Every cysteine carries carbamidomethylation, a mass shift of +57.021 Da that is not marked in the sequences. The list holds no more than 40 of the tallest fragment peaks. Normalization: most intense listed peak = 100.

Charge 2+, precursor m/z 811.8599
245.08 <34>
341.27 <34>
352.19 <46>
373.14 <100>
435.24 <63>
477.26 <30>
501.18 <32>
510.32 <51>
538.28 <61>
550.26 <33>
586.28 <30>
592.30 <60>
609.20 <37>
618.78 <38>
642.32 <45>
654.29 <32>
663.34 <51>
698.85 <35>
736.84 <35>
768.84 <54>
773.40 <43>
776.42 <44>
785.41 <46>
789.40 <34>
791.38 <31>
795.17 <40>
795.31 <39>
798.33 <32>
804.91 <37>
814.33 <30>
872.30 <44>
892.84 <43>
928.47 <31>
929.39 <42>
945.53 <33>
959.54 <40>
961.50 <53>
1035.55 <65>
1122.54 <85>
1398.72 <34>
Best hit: [+42.0106]-SDQQLDCALDLM[+15.9949]R
Certainty: almost certain
Backbone bonds with an ion: 6 of 12 | Precursor neutral mass: 1621.705 Da
Matched peaks: 245.08 is b2, 373.14 is b3, 435.24 is y3, 550.26 is y4, 663.34 is y5, 872.30 is b7-NH3, 1122.54 is y9

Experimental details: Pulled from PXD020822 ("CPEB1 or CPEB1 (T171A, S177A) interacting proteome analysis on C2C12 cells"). The sample was sourced from Mus musculus. Sample details: strain: C2C12; material: myoblast cells; treatment: mVenus antibody immunoprecipitation; time: 48 hours after transfection; medium: DMEM with 10% fetal bovine serum. Proteins were subjected to digestion with trypsin. Instrument used: timsTOF Pro.